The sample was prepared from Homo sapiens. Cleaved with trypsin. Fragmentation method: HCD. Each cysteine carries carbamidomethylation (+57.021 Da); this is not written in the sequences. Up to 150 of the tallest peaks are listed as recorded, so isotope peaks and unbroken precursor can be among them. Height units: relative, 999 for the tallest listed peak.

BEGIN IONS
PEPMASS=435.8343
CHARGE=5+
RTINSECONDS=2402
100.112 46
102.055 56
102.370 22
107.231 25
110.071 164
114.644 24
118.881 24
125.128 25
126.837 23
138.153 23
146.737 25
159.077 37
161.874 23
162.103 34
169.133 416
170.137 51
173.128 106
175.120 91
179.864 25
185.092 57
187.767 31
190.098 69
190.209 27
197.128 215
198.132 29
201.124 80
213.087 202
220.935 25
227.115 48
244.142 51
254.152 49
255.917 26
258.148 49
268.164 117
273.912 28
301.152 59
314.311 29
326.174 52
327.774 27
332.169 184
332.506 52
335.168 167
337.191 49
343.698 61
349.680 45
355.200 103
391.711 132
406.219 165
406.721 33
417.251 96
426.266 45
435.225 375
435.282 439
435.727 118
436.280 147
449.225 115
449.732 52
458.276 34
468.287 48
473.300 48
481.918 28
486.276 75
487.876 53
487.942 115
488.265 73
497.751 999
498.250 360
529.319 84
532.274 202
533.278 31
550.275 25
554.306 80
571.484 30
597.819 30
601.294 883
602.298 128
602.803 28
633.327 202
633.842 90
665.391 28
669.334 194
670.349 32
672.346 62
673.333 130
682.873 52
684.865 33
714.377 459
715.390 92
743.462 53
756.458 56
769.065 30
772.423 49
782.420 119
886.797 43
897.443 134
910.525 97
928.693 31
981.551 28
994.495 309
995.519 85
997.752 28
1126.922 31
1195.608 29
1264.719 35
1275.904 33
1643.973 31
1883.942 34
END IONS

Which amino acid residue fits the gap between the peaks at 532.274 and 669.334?
The spacing comes out at 137.060. That corresponds to histidine (H), residue mass 137.059.

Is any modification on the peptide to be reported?
Modifications to report: none.

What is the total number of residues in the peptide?
19 amino acid residues.

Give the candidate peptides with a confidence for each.
1) SRLEDIPVASLPDLHDIER, very strong, 99%

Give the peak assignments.
m/z 497.751: y8^2+
m/z 601.294: b5
m/z 714.377: b6
m/z 169.133: int. PV-CO
m/z 498.250: y8^2+ 13C
m/z 994.495: y8
m/z 197.128: int. PV
m/z 213.087: int. PD
m/z 532.274: y4
m/z 633.327: y11^2+
m/z 669.334: y5
m/z 332.169: y8^3+
m/z 335.168: y5^2+
m/z 406.219: b7^2+
m/z 110.071: imm H
m/z 897.443: y7
m/z 391.711: y6^2+
m/z 602.298: b5 13C
m/z 782.420: y6
m/z 268.164: int. PVA
m/z 449.225: y7^2+
m/z 173.128: int. SL-CO
m/z 355.200: int. PVAS
m/z 417.251: y3
m/z 175.120: y1
m/z 201.124: int. SL
m/z 486.276: b4
m/z 301.152: b5^2+
m/z 185.092: int. PD-CO
m/z 102.055: imm E
m/z 682.873: y12^2+
m/z 332.506: y8^3+ 13C
m/z 326.174: int. DIP
m/z 244.142: b2
m/z 170.137: int. PV-CO 13C
m/z 258.148: int. VAS
m/z 227.115: b2-NH3
m/z 159.077: int. AS
m/z 458.276: a4
m/z 406.721: b7^2+ 13C
m/z 533.278: y4 13C
m/z 597.819: y10^2+
m/z 198.132: int. PV 13C
m/z 981.551: b9

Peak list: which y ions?
y1, y3, y4, y5, y6, y7, y8, y10, y11 and y12.

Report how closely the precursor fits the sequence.
Expected m/z 435.8339; deviation +0.9 ppm.

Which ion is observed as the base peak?
The peak at m/z 497.751 comes from y8^2+, that is, the last 8 residues (PDLHDIER), charge 2+.

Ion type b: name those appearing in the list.
b2, b4, b5, b6, b7 and b9.